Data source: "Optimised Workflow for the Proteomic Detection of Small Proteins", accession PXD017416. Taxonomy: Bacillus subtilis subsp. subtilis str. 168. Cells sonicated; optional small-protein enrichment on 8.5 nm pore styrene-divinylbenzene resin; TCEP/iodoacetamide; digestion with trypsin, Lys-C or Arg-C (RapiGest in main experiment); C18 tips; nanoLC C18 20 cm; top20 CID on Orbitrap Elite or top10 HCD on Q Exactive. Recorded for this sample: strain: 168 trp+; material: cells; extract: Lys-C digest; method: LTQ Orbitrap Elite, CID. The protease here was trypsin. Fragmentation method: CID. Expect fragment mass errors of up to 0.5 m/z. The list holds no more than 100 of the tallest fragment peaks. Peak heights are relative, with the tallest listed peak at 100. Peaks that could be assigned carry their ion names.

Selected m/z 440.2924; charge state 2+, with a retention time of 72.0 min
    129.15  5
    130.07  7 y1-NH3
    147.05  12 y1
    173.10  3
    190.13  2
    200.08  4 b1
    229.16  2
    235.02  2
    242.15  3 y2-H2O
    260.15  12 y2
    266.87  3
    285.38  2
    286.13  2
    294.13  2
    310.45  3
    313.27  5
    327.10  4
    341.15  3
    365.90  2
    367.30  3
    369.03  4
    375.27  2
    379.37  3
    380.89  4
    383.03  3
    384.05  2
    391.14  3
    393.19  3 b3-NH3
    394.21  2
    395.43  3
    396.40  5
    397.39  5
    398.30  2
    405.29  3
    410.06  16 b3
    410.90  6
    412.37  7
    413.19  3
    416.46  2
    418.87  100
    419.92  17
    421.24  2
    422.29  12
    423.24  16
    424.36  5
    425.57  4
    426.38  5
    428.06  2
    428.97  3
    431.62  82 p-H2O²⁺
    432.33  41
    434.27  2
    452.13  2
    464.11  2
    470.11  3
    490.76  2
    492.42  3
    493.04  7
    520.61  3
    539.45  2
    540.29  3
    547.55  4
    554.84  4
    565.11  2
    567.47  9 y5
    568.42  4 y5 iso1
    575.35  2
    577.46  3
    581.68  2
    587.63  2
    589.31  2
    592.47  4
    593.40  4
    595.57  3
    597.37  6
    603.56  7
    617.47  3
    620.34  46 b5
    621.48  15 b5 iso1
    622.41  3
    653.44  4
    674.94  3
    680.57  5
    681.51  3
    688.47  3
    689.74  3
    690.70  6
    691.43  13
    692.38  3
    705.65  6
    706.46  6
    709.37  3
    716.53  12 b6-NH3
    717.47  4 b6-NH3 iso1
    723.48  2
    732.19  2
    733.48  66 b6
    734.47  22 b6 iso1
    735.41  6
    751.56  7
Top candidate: [+43.0058]-RLPPLLK (confidence 0.80); something else (confidence 0.20)
Observed mass: 878.570 Da